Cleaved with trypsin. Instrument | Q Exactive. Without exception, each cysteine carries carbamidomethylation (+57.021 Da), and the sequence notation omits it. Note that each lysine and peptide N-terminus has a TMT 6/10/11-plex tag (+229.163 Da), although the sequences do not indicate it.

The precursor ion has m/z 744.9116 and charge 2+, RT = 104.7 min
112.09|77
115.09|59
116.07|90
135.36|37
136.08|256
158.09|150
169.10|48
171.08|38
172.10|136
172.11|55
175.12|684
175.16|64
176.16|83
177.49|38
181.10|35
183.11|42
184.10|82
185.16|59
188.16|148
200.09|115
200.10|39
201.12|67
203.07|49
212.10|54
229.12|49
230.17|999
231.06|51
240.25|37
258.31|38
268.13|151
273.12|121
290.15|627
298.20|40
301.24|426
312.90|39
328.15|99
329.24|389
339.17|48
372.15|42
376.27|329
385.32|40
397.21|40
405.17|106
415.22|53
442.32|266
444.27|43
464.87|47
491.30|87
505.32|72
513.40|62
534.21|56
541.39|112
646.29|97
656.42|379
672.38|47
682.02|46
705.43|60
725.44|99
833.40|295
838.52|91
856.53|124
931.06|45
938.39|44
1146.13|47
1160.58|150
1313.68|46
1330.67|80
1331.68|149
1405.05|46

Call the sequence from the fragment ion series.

The precursor at m/z 744.9116, charge 2+, has a neutral mass of 1487.809 Da.

Starting from water plus a proton (19.018), the y series reads from the C-terminus:
y1 175.12: +156.10 = R
y2 290.15: +115.03 = D
y3 405.17: +115.02 = D
y4 534.21: +129.04 = E
y ion 833.40: +299.19 = an unresolved gap
y ion 1160.58: +327.18 = an unresolved gap
Taking the last y ion from MH+ leaves 328.24 = V with the terminal +229.16

b ladder from the N-terminus, baseline proton = 1.007:
b1 329.24: +328.23 = V with the terminal +229.16
b2 442.32: +113.08 = L/I
b3 541.39: +99.07 = V
b4 656.42: +115.03 = D
b6 856.53: +200.11 = possibly L/I + S, or T + V (order not shown)

Across the two ladders, b 856.53 to the complement of y 534.21: 99.08 = V

Together the steps give VLVD{200.11}VEDDR, with each open stretch written as its mass. Any L could be I.

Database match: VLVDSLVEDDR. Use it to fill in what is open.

Gap 200.11 -> SL (200.116)
The peptide's calculated mass is 1487.803 Da.

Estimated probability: 99%
Peak identities: 112.09 [imm R-NH3], 158.09 [y(1)-NH3], 175.12 [y(1)], 183.11 [internal SL-H2O], 201.12 [internal SL], 203.07 [internal DS], 229.12 [internal VE], 230.17 [cleaved tag], 231.06 [internal DD], 273.12 [y(2)-NH3], 290.15 [y(2)], 301.24 [a(1)], 329.24 [b(1)], 405.17 [y(3)], 415.22 [internal LVDS], 442.32 [b(2)], 513.40 [a(3)], 534.21 [y(4)], 541.39 [b(3)], 656.42 [b(4)], 725.44 [b(5)-H2O], 833.40 [y(7)], 838.52 [b(6)-H2O], 856.53 [b(6)], 1160.58 [y(10)]